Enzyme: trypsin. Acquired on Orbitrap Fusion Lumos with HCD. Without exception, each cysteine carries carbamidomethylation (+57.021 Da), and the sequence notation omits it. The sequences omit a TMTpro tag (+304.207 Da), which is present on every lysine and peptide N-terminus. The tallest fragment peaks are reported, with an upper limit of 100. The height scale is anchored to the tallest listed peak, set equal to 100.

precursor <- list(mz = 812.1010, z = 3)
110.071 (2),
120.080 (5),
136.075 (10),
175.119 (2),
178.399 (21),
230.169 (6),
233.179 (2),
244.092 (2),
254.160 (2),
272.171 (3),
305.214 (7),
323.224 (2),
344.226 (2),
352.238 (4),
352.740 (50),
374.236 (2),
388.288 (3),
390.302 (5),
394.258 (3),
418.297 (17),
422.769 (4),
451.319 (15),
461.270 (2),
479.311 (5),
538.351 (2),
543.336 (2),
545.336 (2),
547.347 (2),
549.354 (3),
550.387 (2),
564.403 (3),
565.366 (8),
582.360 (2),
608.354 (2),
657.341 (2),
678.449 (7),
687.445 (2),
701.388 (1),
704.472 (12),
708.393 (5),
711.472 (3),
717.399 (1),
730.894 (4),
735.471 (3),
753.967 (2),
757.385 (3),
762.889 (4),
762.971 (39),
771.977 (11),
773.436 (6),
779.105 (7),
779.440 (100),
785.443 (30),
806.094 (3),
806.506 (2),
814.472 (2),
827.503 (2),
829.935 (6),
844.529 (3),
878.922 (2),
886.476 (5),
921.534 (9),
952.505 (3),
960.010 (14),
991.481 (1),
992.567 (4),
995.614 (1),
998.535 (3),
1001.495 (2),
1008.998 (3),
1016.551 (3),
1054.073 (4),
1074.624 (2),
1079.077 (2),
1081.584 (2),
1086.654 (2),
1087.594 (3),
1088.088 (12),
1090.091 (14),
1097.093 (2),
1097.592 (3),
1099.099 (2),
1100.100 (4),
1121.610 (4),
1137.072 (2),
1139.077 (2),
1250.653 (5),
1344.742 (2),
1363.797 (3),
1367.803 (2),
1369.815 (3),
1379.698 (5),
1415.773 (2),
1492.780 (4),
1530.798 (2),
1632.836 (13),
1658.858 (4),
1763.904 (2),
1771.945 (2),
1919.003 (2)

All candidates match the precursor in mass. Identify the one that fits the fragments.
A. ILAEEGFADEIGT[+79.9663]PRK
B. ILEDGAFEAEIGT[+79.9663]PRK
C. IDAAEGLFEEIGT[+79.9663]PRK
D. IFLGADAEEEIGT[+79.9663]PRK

It is D, IFLGADAEEEIGT[+79.9663]PRK.

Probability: 0.99
Ion assignments: 120.080 F immonium, 244.092 internal GAD, 254.160 internal PR, 305.214 whole tag, 344.226 y3-NH3(2+), 352.740 y3(2+), 390.302 a1, 394.258 y4-H3PO4(2+), 418.297 b1, 422.769 y5-H3PO4(2+), 451.319 y1, 479.311 y6-H3PO4(2+), 565.366 b2, 608.354 y8-H3PO4(2+), 657.341 y8(2+), 678.449 b3, 687.445 y3-NH3, 704.472 y3, 708.393 y10-H3PO4(2+), 735.471 b4, 757.385 y10(2+), 779.440 prec-H3PO4(3+), 806.094 prec-H2O(3+), 806.506 b5, 829.935 y13-H3PO4(2+), 844.529 y5-H3PO4, 878.922 y13(2+), 886.476 y14-H3PO4(2+), 921.534 b6, 960.010 y15-H3PO4(2+), 992.567 b7, 1008.998 y15(2+), 1086.654 y7-H3PO4, 1121.610 b8, 1250.653 b9, 1344.742 y9-H3PO4, 1379.698 b10, 1415.773 y10-H3PO4, 1492.780 b11, 1530.798 y11-H3PO4, 1632.836 b13-H3PO4, 1658.858 y13-H3PO4, 1771.945 y14-H3PO4, 1919.003 y15-H3PO4